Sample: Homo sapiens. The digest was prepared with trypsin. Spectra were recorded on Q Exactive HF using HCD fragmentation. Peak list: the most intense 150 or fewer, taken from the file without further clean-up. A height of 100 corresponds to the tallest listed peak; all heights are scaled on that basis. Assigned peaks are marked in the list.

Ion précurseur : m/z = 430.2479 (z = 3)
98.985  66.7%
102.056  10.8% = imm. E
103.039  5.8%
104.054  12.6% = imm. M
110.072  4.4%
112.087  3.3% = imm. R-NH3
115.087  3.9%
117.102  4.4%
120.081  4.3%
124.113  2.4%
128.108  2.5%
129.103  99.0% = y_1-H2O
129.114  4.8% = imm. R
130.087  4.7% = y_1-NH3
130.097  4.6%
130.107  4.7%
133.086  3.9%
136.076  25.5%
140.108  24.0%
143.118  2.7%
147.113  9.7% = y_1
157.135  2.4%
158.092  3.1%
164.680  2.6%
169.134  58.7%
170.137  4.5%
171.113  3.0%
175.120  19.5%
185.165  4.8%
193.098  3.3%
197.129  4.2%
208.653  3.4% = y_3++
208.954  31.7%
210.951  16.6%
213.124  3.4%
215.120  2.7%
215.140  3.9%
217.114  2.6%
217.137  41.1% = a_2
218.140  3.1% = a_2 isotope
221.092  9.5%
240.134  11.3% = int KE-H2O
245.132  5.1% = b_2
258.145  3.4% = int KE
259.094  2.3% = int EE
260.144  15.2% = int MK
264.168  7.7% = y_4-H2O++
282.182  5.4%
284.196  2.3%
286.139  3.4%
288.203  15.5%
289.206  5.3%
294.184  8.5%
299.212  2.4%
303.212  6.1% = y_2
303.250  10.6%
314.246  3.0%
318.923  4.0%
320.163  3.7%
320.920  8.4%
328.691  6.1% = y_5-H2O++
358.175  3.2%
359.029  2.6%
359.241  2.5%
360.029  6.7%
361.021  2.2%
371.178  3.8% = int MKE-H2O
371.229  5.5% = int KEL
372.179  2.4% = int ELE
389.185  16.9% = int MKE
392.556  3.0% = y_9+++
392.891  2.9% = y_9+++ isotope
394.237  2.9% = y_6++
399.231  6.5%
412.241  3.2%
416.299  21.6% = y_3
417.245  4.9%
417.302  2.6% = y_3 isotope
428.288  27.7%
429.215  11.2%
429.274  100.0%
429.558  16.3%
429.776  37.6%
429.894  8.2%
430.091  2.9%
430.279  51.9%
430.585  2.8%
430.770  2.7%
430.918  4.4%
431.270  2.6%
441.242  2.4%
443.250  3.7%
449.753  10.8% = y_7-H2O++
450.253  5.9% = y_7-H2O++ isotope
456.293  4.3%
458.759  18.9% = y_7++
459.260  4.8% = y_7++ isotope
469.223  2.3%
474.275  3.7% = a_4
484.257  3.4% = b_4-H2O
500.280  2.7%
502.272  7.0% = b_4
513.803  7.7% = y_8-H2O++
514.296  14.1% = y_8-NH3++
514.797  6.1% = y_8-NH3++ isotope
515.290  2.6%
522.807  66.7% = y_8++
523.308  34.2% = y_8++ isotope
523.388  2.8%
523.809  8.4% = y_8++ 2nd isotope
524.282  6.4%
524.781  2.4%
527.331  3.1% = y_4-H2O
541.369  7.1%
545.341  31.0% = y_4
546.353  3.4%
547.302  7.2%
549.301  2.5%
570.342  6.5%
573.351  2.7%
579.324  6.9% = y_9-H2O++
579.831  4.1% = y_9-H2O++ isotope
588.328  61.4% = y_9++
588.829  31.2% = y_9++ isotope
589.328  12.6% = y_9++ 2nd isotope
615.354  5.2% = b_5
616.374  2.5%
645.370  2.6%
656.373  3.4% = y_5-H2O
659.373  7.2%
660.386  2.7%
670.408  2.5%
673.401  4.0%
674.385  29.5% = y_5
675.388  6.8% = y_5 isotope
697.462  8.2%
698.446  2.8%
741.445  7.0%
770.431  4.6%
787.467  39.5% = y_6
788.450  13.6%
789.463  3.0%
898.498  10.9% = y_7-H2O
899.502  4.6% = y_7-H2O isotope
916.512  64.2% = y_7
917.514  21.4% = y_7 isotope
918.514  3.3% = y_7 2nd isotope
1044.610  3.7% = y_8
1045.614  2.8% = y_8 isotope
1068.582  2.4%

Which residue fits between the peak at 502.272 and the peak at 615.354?
The two peaks differ by 113.082; this matches leucine or isoleucine (L/I), residue mass 113.084.

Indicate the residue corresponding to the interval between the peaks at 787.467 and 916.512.
The separation is 129.045, consistent with glutamate (E) at residue mass 129.043.

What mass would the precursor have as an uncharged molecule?
Result 1287.722 Da; calc: (m/z − 1.00728) × 3.

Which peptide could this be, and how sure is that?
LMKELEEIRK - confident